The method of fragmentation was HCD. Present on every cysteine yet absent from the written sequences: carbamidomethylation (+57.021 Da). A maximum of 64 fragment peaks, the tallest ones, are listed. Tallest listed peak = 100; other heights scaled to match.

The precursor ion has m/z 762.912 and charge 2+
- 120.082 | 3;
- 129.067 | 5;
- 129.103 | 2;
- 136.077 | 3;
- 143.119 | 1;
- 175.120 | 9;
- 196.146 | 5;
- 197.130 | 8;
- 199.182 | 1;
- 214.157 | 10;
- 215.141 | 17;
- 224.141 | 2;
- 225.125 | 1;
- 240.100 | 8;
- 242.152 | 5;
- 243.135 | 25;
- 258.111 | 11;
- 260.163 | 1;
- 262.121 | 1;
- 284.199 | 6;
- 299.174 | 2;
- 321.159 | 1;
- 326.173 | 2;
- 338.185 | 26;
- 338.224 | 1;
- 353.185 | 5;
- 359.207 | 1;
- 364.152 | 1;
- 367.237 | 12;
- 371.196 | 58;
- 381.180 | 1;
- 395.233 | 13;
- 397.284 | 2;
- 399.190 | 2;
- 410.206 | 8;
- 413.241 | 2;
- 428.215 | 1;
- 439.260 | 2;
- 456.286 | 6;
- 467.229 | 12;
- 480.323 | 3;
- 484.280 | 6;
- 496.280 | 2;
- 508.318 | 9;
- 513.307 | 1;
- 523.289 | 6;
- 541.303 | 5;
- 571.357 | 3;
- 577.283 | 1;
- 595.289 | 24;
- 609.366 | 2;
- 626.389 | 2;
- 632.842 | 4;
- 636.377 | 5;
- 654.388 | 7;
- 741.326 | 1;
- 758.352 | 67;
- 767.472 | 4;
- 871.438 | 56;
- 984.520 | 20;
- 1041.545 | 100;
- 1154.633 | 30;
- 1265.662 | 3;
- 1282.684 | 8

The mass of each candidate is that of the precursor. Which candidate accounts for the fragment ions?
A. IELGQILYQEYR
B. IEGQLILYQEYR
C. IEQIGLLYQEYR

IEQIGLLYQEYR, option C. The number of matched b and y ions is 13 for A, 13 for B and 16 for C.

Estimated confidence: near certain
Fragment assignments: {"imm(Y)": 136.077, "y1": 175.120, "int QI-CO": 214.157, "a2": 215.141, "b2-H2O": 225.125, "int EQ-H2O": 240.100, "int QI": 242.152, "b2": 243.135, "int EQ": 258.111, "int IGL": 284.199, "int QIG": 299.174, "y2-NH3": 321.159, "y2": 338.185, "b3-H2O": 353.185, "b3": 371.196, "int IGLL": 397.284, "int EQIG": 428.215, "a4": 456.286, "y3": 467.229, "b4": 484.280, "a5": 513.307, "b5-H2O": 523.289, "b5": 541.303, "y4-H2O": 577.283, "y4": 595.289, "a6": 626.389, "y10-H2O++": 632.842, "b6-H2O": 636.377, "b6": 654.388, "y5-NH3": 741.326, "y5": 758.352, "b7": 767.472, "y6": 871.438, "y7": 984.520, "y8": 1041.545, "y9": 1154.633, "y10-NH3": 1265.662, "y10": 1282.684}